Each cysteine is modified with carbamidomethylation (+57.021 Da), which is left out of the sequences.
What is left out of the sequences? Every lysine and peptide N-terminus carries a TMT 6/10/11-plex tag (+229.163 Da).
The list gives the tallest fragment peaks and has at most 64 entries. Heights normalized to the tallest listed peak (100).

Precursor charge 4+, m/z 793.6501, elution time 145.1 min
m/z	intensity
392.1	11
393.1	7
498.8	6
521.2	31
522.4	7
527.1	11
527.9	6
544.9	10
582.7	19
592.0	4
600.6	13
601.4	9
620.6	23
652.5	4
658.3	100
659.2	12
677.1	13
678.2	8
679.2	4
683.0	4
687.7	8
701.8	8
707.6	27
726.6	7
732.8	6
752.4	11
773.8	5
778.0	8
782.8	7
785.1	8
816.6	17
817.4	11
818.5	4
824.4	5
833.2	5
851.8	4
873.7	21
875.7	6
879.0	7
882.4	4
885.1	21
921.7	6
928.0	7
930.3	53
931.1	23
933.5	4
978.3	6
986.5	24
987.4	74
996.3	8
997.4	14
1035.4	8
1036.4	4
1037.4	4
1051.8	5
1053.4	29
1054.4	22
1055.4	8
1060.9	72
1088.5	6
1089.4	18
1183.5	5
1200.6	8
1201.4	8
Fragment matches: 392.1 -> y3 +GCR | 521.2 -> y4 +E | 824.4 -> y7 +M(ox)GV | 996.3 -> y9 +N(deam)G | 498.8 -> y9^2+ | 1053.4 -> y10 +G | 778.0 -> y21^3+ | 687.7 -> b12^2+ | 816.6 -> b14^2+ +EE | 930.3 -> b16^2+ +LN | 986.5 -> b17^2+ +L | 1088.5 -> b19^2+ +FG | 978.3 -> y9-H2O | 1035.4 -> y10-H2O | 1183.5 -> y11-NH3 | 522.4 -> y4 13C | 1054.4 -> y10 13C
What it could be:
1. SIAAVLGANHPLEELNLFGN(deam)GM(ox)GVEGCR (highly likely)
Mods: deamidation on N20 and oxidation on M22 | Formula: C133[13C]4H220N37[15N]O44S2 | Theoretical neutral mass: 3170.5692 Da | Mass error: +0.7 ppm | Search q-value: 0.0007 | Protein: Ubiquitinconjugating enzyme subfamily protein (PAPYR_6789, A0ABQ8UK41) | Species: Paratrimastix pyriformis | Neutral mass: 3170.571 Da | Residues the ladder does not order: S1-G7, A8-L12, L15-N16, N20-G21, M22-V24, G26-R28

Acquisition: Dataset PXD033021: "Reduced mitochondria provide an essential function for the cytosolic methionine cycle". The sample comes from Paratrimastix pyriformis. Sample conditions: material: cells; tmt channels: differential centrifugation subcellular fractions (LOPIT). The enzyme used for digestion was trypsin. The spectra come from Orbitrap Fusion, and fragmentation was by CID. Expect fragment mass errors of up to 0.5 m/z.